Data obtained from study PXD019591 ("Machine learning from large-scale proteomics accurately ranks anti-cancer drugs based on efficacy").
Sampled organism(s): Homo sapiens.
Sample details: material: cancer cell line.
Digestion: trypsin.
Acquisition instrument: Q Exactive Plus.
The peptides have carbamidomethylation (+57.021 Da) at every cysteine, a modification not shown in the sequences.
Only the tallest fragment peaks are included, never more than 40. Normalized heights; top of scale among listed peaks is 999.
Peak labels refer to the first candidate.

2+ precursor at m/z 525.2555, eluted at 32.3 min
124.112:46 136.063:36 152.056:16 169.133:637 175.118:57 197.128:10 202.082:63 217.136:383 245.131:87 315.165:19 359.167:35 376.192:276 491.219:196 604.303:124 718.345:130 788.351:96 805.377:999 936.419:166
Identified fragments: 175.12 (y1), 376.19 (y3), 491.22 (y4), 604.30 (y5), 718.35 (y6), 805.38 (y7), 936.42 (y8), 245.13 (b2), 359.17 (y3-NH3), 788.35 (y7-NH3), 217.14 (a2), 202.08 (internal-SN), 315.17 (internal-SNL)
Top candidate: LMSNLDSNR
Conf.: 0.99
Mods: none
Theoretical neutral mass: 1048.4971 Da
Precursor error: -0.7 ppm
Share of listed intensity explained: 78%
Bond coverage: 7 of 8
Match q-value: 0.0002
Protein: Protein S100-A4 (S100A4, P26447)
Protein positions: 58-66
Organism: Homo sapiens
Order not fixed by the main ion series: S7-N8